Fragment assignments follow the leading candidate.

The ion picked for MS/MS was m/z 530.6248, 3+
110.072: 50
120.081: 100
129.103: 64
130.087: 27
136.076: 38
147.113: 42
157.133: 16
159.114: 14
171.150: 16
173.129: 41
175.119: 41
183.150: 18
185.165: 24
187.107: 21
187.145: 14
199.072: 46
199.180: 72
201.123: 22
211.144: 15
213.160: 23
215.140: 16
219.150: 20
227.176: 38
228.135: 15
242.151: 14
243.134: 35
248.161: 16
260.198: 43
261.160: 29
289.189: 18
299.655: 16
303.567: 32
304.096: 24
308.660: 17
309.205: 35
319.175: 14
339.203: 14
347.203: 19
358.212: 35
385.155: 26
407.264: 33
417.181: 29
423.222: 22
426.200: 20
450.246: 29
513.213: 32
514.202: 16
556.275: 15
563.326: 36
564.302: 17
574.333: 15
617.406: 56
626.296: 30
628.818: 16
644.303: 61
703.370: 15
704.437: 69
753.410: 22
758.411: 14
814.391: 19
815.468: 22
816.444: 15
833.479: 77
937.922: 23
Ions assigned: {"immonium F": 120.081, "y1-H2O": 129.103, "y1-NH3": 130.087, "y1": 147.113, "b2": 228.135, "y2": 260.198, "y5++": 309.205, "PLF internal": 358.212, "b3-NH3": 385.155, "y3": 407.264, "C[+71.0371]EI internal": 417.181, "b4-H2O": 513.213, "b4-NH3": 514.202, "y5": 617.406, "b5-H2O": 626.296, "b5": 644.303, "y6": 704.437, "y7-H2O": 815.468, "y7-NH3": 816.444, "y7": 833.479}
Candidate: QVC[+71.0371]EIIESPLFLK
Probability correct: 99%
Modified residues: propionamide on C3
Theoretical neutral mass: 1588.8535 Da
Error: -0.6 ppm
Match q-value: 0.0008
Protein: COP9 signalosome complex subunit 6 (COPS6, A6QQ21)
Neutral mass: 1588.853 Da
Stretches of unproven order: Q1-V2, C3-I5, P9-L10

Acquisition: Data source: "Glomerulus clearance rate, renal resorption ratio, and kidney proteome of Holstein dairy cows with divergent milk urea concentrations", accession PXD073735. Source organism: Bos taurus. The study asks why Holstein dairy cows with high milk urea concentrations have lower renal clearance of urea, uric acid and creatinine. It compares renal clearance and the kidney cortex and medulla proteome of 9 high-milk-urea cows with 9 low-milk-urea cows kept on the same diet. Sample conditions: strain: German Holstein; material: kidney cortex and medulla; medium: total mixed ration, 15% crude protein. Proteins were proteolysed with trypsin. Instrument for these spectra: Q Exactive HF.